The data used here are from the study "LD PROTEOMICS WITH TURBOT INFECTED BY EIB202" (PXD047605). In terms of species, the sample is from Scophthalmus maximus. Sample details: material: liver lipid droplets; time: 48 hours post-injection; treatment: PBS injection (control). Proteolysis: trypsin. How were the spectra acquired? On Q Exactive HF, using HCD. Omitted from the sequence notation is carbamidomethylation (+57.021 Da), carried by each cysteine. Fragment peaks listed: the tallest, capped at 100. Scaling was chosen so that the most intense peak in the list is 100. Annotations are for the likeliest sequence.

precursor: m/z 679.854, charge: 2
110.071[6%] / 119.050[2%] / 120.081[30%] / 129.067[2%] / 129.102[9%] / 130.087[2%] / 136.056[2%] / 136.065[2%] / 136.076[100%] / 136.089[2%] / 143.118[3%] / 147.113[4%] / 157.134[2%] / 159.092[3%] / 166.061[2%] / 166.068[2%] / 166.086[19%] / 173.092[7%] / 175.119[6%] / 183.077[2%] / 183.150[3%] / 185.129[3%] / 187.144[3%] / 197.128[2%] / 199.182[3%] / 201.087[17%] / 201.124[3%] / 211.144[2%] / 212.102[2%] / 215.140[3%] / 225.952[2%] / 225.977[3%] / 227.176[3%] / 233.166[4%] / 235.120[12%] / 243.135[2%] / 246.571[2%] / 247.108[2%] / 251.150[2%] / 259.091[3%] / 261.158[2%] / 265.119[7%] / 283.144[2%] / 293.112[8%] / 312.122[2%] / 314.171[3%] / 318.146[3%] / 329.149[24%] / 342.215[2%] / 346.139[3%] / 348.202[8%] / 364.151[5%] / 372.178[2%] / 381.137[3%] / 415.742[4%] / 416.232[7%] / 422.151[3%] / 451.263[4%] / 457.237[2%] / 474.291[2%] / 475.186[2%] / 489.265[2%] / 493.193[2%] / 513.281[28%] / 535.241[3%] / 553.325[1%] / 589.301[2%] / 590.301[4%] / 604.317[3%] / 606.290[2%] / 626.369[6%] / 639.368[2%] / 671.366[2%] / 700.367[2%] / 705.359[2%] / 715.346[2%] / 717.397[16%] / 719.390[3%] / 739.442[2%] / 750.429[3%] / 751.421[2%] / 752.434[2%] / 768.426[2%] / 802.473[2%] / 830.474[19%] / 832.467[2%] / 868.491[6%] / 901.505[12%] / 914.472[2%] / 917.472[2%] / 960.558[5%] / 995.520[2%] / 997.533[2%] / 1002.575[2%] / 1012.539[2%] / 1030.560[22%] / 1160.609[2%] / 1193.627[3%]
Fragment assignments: 166.086 y1 | 329.149 y2 | 342.215 b3 | 457.237 b4 | 604.317 b5 | 717.397 b6 | 830.474 b7 | 415.742 b7²⁺ | 901.505 b8 | 451.263 b8²⁺ | 1030.560 b9 | 1193.627 b10 | 700.367 b6-NH3 | 1012.539 b9-H2O | 157.134 int IA-CO | 173.092 int AE-CO | 183.077 int AE-H2O | 185.129 int IA | 199.182 int LI-CO | 201.087 int AE | 227.176 int LI | 233.166 int FL-CO | 261.158 int FL | 265.119 int EY-CO | 293.112 int EY | 314.171 int IAE | 346.139 int AEY-H2O | 364.151 int AEY | 120.081 imm F | 136.076 imm Y
Best candidate: KNVDFLIAEYF [firm, 99%]
Modified residues: none | Share of listed intensity explained: 59% | Bonds covered: 8 of 10 | Observed mass: 1357.693 Da | Specificity: one end was not made by the enzyme | Residues the ladder does not order: K1-V3